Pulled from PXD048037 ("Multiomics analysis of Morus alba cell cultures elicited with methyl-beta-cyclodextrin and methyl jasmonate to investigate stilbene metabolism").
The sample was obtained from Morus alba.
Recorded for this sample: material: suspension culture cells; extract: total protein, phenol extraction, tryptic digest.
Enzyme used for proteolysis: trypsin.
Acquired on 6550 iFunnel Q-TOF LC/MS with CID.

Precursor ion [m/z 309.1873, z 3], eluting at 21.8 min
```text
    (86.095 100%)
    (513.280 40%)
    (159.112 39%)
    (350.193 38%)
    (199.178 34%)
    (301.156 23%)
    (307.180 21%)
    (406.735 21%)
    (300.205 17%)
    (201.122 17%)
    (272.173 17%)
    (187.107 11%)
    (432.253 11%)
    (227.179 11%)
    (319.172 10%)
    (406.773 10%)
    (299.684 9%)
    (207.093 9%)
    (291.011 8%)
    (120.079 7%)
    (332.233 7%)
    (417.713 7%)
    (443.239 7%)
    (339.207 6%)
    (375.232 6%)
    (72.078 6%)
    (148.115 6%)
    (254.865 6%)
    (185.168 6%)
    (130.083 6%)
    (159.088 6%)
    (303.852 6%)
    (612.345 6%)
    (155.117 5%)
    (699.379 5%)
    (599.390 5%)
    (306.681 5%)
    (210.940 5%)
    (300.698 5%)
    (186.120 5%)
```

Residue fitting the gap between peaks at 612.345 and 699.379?
Gap of 87.034 observed, consistent with residue mass 87.032 for serine (S).

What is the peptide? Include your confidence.
LLSVAGHTK
Assignment confidence: probable

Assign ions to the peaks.
imm(L/I) at 86.10, internal SV-CO at 159.11, internal SV at 187.11, a2 at 199.18, internal LS at 201.12, b2 at 227.18, y6++ at 306.68, y7++ at 350.19, y8++ at 406.74, y5 at 513.28, y6 at 612.35, y7 at 699.38

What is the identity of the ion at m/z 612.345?
For m/z 612.345, the assignment is y6: the last 6 residues (VAGHTK), charge 1+.

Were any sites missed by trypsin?
No.